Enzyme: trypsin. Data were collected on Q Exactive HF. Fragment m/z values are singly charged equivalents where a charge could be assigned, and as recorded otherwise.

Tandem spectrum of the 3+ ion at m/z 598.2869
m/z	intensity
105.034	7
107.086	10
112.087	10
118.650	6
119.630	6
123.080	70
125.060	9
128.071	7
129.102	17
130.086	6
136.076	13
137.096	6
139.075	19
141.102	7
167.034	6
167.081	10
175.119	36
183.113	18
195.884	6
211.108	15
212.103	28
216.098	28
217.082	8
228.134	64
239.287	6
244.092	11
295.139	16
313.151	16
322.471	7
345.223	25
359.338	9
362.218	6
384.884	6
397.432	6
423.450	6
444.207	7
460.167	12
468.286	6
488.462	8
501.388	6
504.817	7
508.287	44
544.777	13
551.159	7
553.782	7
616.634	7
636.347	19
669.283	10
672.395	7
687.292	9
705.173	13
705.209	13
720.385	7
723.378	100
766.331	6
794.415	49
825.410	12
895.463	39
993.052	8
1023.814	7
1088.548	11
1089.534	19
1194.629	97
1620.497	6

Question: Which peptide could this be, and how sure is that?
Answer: LNTDENPNTASQYGIR
How sure: confident, 99%

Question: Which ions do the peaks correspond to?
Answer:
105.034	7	unknown
107.086	10	unknown
112.087	10	R-NH3 immonium
118.650	6	unknown
119.630	6	unknown
123.080	70	unknown
125.060	9	unknown
128.071	7	unknown
129.102	17	unknown
130.086	6	unknown
136.076	13	Y immonium
137.096	6	unknown
139.075	19	unknown
141.102	7	unknown
167.034	6	unknown
167.081	10	unknown
175.119	36	y1
183.113	18	unknown
195.884	6	unknown
211.108	15	b2-NH3
212.103	28	int. NP
216.098	28	int. NT
217.082	8	int. TD
228.134	64	b2
239.287	6	unknown
244.092	11	int. EN
295.139	16	int. PNT-H2O
313.151	16	int. PNT
322.471	7	unknown
345.223	25	y3
359.338	9	unknown
362.218	6	unknown
384.884	6	unknown
397.432	6	unknown
423.450	6	unknown
444.207	7	b4
460.167	12	int. NTDE
468.286	6	unknown
488.462	8	unknown
501.388	6	unknown
504.817	7	unknown
508.287	44	y4
544.777	13	y10-H2O 2+
551.159	7	unknown
553.782	7	y10 2+
616.634	7	unknown
636.347	19	y5
669.283	10	b6-H2O
672.395	7	unknown
687.292	9	b6
705.173	13	unknown
705.209	13	unknown
720.385	7	unknown
723.378	100	y6
766.331	6	b7-H2O
794.415	49	y7
825.410	12	unknown
895.463	39	y8
993.052	8	unknown
1023.814	7	unknown
1088.548	11	y10-H2O
1089.534	19	y10-NH3
1194.629	97	unknown
1620.497	6	unknown

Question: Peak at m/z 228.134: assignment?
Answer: At m/z 228.134: b2, corresponding to the first 2 residues (LN), charge 1+.

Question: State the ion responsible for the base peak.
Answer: m/z 723.378: y6, the last 6 residues (SQYGIR), charge 1+.

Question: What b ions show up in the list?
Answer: b2, b4 and b6.